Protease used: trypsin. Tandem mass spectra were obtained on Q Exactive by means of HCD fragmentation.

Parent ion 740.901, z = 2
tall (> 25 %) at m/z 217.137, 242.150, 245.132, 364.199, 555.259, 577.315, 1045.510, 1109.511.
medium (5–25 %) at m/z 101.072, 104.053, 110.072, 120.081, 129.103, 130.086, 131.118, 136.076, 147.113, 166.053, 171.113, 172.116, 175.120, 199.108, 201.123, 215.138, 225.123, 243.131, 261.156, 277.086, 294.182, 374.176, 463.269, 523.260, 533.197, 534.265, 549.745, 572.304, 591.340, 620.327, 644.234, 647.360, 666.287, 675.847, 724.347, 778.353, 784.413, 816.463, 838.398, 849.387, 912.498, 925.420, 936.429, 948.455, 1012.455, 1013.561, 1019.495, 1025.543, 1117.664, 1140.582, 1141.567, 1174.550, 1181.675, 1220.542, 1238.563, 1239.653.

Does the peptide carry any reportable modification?
Yes, report carbamidomethylation on C9.

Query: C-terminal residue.
That is lysine (K).

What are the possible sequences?
LQVDIQHLC[+57.0215]LNK (confidence 99%)

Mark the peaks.
101.072 immonium Q, 110.072 immonium H, 129.103 y1-18, 130.086 y1-17, 147.113 y1, 225.123 b2-17, 242.150 b2, 261.156 y2, 534.265 y4, 620.327 y10(2+), 647.360 y5, 675.847 y11-17(2+), 784.413 y6, 1025.543 y8, 1140.582 y9, 1239.653 y10

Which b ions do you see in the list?
b2.

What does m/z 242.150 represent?
It is b2 at m/z 242.150: the first 2 residues (LQ), charge 1+.

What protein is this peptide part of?
tRNA:m(4)X modification enzyme TRM13 (TRMT13, A0A8V0ZWQ4, Gallus gallus), residues 240 to 251.

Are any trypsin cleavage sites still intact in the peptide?
The peptide contains none.